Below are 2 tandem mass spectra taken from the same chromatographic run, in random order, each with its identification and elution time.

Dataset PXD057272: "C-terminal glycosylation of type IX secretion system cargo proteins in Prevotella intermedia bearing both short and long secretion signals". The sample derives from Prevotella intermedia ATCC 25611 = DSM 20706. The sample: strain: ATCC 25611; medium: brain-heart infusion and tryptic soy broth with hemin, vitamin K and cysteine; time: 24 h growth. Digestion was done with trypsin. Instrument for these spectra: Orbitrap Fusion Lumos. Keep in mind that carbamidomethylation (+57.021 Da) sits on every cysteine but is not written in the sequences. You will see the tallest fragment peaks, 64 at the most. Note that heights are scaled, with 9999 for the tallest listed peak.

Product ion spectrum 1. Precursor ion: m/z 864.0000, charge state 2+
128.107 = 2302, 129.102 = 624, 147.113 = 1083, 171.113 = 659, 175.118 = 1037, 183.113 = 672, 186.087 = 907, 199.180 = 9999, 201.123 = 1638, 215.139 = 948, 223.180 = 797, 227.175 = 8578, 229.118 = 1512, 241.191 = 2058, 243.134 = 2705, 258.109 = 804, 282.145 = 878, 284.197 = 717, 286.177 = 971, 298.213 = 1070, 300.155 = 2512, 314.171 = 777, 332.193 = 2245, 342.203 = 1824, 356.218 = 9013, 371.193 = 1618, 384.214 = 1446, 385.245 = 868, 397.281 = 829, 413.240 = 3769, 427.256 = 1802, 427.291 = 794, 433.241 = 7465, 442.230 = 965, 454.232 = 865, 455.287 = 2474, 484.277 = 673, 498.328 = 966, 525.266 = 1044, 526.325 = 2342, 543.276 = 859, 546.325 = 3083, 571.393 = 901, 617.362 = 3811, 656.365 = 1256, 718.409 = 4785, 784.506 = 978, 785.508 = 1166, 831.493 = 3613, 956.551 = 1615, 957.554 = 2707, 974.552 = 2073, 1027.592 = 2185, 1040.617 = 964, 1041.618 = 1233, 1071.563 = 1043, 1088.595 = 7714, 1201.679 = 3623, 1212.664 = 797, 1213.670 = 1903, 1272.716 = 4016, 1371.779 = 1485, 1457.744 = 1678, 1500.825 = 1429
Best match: IIEVAINE[Methyl]ITAITGQK (0.90)
Ion assignments:
129.102 y1-H2O
147.113 y1
171.113 int VA
186.087 int GQ
199.180 a2
201.123 int EV-CO
215.139 int IT
227.175 b2
229.118 int EV
243.134 int IE
258.109 int NE[Methyl]
282.145 int EVA-H2O
284.197 int VAI
286.177 int ITA
300.155 int EVA
332.193 y3
342.203 int IEV
356.218 b3
371.193 int INE[Methyl]
413.240 int IEVA
427.291 a4
433.241 y4
442.230 int AINE[Methyl]
455.287 b4
484.277 int INE[Methyl]I
498.328 a5
526.325 b5
546.325 y5
617.362 y6
718.409 y7
831.493 y8
974.552 y9
1071.563 y10-NH3
1088.595 y10
1201.679 y11
1272.716 y12
1371.779 y13
1500.825 y14
Elution time: 56.6 minutes

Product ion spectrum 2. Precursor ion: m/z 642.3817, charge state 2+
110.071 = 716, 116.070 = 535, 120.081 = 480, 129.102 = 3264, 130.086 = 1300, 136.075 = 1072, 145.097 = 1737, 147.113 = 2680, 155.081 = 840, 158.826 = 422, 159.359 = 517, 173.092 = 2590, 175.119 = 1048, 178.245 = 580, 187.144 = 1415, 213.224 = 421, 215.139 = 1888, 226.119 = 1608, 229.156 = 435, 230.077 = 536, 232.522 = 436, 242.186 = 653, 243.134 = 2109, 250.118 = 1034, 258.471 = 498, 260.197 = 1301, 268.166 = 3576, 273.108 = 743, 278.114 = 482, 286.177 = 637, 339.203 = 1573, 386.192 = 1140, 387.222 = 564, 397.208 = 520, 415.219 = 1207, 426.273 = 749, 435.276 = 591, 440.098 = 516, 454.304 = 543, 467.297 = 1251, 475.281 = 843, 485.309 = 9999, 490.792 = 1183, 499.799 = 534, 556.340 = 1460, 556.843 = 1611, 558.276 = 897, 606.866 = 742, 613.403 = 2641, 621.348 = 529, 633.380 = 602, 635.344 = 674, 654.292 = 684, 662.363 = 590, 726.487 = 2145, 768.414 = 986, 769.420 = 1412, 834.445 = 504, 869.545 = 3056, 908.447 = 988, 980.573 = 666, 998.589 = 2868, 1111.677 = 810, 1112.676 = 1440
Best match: ATLEE[Methyl]LKPQLK (0.90)
Ion assignments:
129.102 y1-H2O
130.086 y1-NH3
145.097 a2
147.113 y1
155.081 b2-H2O
173.092 b2
187.144 int TL-CO
215.139 int TL
226.119 int PQ
242.186 y2-H2O
243.134 int LE
260.197 y2
268.166 b3-H2O
273.108 int EE[Methyl]
286.177 b3
339.203 int PQL
386.192 int LEE[Methyl]
387.222 a4
397.208 b4-H2O
415.219 b4
426.273 y7-H2O^2
435.276 y7^2
467.297 y4-H2O
485.309 y4
490.792 y8-H2O^2
499.799 y8^2
556.340 y9^2
556.843 y9^2 13C
558.276 b5
606.866 y10^2
613.403 y5
633.380 precursor-H2O^2
726.487 y6
869.545 y7
980.573 y8-H2O
998.589 y8
1111.677 y9
Elution time: 31.5 minutes